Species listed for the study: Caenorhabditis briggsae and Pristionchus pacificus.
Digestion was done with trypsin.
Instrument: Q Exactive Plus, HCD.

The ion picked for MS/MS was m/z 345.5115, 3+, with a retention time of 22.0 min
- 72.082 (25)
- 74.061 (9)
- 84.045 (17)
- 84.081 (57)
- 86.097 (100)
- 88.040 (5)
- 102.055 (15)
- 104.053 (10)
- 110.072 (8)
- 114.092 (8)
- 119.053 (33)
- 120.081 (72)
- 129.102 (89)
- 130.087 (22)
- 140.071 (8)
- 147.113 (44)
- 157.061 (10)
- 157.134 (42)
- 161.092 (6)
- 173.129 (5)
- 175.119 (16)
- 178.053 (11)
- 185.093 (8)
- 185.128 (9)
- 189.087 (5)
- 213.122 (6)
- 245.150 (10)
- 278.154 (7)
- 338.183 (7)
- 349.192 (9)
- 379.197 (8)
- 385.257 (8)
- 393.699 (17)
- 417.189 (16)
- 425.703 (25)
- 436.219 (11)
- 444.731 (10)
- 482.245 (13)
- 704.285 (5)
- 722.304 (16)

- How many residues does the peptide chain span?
  Peptide length = 9 residues.

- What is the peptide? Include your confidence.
  * ALKEEDAMK (99%)

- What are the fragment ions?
  y1²⁺ at 74.061; immonium E-H2O at 84.045; immonium K-NH3 at 84.081; immonium L/I at 86.097; immonium D at 88.040; immonium E at 102.055; immonium M at 104.053; y1-H2O at 129.102; y1-NH3 at 130.087; y1 at 147.113; a2 at 157.134; b2 at 185.128; b4-NH3²⁺ at 213.122; y2 at 278.154; y3 at 349.192; y7-NH3²⁺ at 417.189; y7²⁺ at 425.703; y8²⁺ at 482.245; y6 at 722.304

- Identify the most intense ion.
  mz=86.097; ion=immonium L/I; description=the immonium ion of leucine or isoleucine

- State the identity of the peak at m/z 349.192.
  Ion: y3. m/z: 349.192. Corresponds to the last 3 residues (AMK), charge 1+.

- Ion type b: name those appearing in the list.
  b2.